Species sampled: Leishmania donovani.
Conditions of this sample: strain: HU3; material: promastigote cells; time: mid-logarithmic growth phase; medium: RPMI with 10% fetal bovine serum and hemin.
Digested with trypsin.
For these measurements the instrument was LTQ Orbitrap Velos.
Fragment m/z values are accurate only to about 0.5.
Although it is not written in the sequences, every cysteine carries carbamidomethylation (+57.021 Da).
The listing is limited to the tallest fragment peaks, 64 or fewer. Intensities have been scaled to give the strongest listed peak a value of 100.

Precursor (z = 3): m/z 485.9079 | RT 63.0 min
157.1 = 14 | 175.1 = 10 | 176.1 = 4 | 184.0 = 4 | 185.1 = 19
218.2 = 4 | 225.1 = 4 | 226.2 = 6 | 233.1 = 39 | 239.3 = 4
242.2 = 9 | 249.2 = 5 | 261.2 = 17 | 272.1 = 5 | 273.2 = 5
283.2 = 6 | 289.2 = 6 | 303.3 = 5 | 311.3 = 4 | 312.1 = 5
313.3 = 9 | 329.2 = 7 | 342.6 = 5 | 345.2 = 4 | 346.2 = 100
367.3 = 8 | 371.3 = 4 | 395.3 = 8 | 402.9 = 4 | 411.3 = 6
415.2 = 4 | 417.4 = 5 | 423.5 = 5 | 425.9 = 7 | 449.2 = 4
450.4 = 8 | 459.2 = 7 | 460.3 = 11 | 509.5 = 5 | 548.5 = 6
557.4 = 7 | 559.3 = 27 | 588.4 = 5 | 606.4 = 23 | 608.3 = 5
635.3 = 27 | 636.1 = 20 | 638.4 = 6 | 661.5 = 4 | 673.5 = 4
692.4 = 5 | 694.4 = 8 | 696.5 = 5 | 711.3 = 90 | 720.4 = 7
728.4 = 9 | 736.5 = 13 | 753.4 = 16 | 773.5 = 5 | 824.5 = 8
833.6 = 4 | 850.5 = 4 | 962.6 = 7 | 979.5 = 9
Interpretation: GEVHIVTNEMGNR
Estimated probability: 0.99
Lower-ranked matches: none
Mods: none | Molecular formula: C59H98N20O21S | Theoretical neutral mass: 1454.6936 Da | Precursor mass error: +5.7 ppm | Backbone bonds with an ion: 7 of 12 | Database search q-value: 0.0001 | Observed mass: 1454.702 Da | Order not shown by the fragments: G1-V6
Identified fragments: 346.2 y3, 635.3 b6 or y11^2+, 606.4 y5, 157.1 y1-H2O, 736.5 b7, 460.3 y4-NH3 or y8^2+, 175.1 y1, 979.5 b9, 720.4 y6, 329.2 y3-NH3, 459.2 y4-H2O, 425.9 b8^2+, 411.3 y7^2+, 289.2 y2, 272.1 y2-NH3, 850.5 b8